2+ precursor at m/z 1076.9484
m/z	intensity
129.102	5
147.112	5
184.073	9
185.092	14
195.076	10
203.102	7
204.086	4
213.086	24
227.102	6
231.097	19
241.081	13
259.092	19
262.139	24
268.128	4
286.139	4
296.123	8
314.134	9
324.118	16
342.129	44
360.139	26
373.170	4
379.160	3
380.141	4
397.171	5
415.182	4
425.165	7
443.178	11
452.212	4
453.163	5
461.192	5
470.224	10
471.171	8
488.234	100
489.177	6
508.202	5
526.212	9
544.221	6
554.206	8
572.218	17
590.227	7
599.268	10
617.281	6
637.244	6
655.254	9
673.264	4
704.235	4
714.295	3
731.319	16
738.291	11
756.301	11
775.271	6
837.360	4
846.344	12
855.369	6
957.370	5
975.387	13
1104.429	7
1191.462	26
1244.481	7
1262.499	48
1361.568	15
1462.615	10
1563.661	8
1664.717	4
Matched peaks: {"147.112": "y(1)", "262.139": "y(2)", "488.234": "y(4)", "617.281": "y(5)", "731.319": "y(6)", "846.344": "y(7)", "975.387": "y(8)", "1104.429": "y(9)", "1191.462": "y(10)", "1262.499": "y(11)", "1361.568": "y(12)", "1462.615": "y(13)", "1563.661": "y(14)", "1664.717": "y(15)", "231.097": "b(2)", "360.139": "b(3)", "489.177": "b(4)", "590.227": "b(5)", "129.102": "y(1)-18", "373.170": "y(3)-18", "470.224": "y(4)-18", "599.268": "y(5)-18", "714.295": "y(6)-17", "957.370": "y(8)-18", "1244.481": "y(11)-18", "213.086": "b(2)-18", "342.129": "b(3)-18", "471.171": "b(4)-18", "572.218": "b(5)-18", "673.264": "b(6)-18", "203.102": "a(2)", "227.102": "internal-EP", "241.081": "internal-EE-18", "259.092": "internal-EE"}
Candidates, best first:
  ETEETTTVASEEDNEPEDK: 0.99
Precursor error: +0.3 ppm; Share of listed intensity explained: 72%; Bond coverage: 16 of 18; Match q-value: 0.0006; Measured neutral mass: 2151.882 Da; Order taken from the database: E1-T2, P16-E17

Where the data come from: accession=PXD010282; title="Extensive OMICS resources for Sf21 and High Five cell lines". Species listed for the study: Spodoptera frugiperda and Trichoplusia ni. Recorded for this sample: strain: Sf21; material: cells; extract: tryptic peptides, high pH reversed-phase prefractionated; method: MaxQuant Andromeda peak list, HCD FTMS. The enzyme used for digestion was trypsin. Fragment peaks have been charge-reduced to 1+ wherever their charge could be determined.